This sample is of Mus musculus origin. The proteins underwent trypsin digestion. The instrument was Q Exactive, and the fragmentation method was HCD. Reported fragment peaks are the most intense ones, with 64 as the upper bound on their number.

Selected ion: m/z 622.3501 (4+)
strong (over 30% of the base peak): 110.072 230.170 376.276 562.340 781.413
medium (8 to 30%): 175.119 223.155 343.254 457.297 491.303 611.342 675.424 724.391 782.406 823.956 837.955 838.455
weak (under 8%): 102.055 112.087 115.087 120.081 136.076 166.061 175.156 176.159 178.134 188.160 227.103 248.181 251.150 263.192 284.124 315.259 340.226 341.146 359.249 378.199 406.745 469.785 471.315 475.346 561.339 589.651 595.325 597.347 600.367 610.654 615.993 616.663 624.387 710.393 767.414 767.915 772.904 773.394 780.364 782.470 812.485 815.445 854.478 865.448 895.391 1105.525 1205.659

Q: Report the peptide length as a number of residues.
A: It contains 18 residues.

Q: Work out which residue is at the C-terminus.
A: Lysine [K].

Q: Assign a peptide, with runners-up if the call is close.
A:
1) [TMT6plex]-INPIDRPGEPENLHIADK[TMT6plex]: 99%

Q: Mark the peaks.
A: 376.28 [y1] | 491.30 [y2] | 562.34 [y3] | 675.42 [y4] | 812.49 [y5] | 406.75 [y5 2+] | 343.25 [b1] | 457.30 [b2] | 469.79 [b6 2+] | 611.34 [b9 2+] | 724.39 [b11 2+] | 781.41 [b12 2+] | 837.96 [b13 2+] | 359.25 [y1-NH3] | 772.90 [b12-NH3 2+] | 315.26 [a1] | 223.16 [int(LH-CO)] | 227.10 [int(EP)] | 251.15 [int(LH)] | 284.12 [int(PGE)] | 341.15 [int(PEN)] | 102.06 [imm. E] | 110.07 [imm. H] | 112.09 [imm. R-NH3] | 230.17 [cleaved tag] | 838.46 [b13 2+ isotope]

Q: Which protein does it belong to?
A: Titin (Ttn, A2ASS6), residues 19884 to 19901.

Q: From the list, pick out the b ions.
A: b1, b2, b6, b9, b11, b12 and b13.